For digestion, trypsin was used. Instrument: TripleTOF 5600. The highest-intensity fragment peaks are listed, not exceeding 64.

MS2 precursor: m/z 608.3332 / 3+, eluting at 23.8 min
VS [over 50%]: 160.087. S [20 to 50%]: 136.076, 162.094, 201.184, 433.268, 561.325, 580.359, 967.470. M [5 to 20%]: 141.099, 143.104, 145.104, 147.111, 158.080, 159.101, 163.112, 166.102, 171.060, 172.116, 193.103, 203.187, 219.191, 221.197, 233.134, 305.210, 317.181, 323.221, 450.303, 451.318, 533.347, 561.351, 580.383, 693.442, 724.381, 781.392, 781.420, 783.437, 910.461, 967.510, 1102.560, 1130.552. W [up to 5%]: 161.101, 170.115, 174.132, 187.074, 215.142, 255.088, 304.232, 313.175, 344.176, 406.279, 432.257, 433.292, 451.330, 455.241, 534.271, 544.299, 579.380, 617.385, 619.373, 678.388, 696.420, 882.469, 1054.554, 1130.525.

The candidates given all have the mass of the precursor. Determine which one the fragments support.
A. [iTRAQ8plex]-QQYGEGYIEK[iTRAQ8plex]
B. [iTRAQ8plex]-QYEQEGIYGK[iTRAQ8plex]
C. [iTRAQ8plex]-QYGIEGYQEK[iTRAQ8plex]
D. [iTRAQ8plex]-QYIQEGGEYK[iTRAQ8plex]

A; [iTRAQ8plex]-QQYGEGYIEK[iTRAQ8plex]. b and y ions that find a matching peak: 10 for A, 2 for B, 3 for C and 2 for D.

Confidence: 99%
Peak labels:
136.076  immonium Y
305.210  cleaved tag
433.268  b1
451.318  y1
544.299  b2-NH3
561.325  b2
580.359  y2
693.442  y3
724.381  b3
781.420  b4
910.461  b5
967.470  b6
1130.552  b7